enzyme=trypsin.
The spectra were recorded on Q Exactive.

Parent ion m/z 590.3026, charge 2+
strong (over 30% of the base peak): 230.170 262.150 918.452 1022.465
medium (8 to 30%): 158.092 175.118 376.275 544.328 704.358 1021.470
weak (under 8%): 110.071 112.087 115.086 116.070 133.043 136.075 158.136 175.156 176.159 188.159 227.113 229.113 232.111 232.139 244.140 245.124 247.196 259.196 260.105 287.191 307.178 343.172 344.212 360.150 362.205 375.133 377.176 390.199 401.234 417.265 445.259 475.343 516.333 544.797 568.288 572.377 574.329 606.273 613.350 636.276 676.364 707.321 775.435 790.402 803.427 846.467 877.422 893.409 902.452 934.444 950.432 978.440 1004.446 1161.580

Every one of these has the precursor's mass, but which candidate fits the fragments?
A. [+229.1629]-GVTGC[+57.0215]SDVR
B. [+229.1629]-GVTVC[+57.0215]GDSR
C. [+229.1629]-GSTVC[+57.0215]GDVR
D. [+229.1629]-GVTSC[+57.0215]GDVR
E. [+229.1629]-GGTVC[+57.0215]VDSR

Best fit: E

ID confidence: 99%
Annotation: 112.087 -> imm(R-NH3) | 133.043 -> imm(C(cam)) | 158.092 -> y(1)-NH3 | 175.118 -> y(1) | 230.170 -> intact tag | 232.111 -> VC[+57.0215]-CO internal | 244.140 -> y(2)-H2O | 245.124 -> y(2)-NH3 | 259.196 -> a(1) | 260.105 -> VC[+57.0215] internal | 262.150 -> y(2) | 287.191 -> b(1) | 344.212 -> b(2) | 360.150 -> y(3)-NH3 | 375.133 -> C[+57.0215]VD internal | 377.176 -> y(3) | 417.265 -> a(3) | 445.259 -> b(3) | 516.333 -> a(4) | 544.328 -> b(4) | 636.276 -> y(5) | 676.364 -> a(5) | 704.358 -> b(5) | 775.435 -> a(6) | 803.427 -> b(6) | 893.409 -> y(8) | 918.452 -> b(7)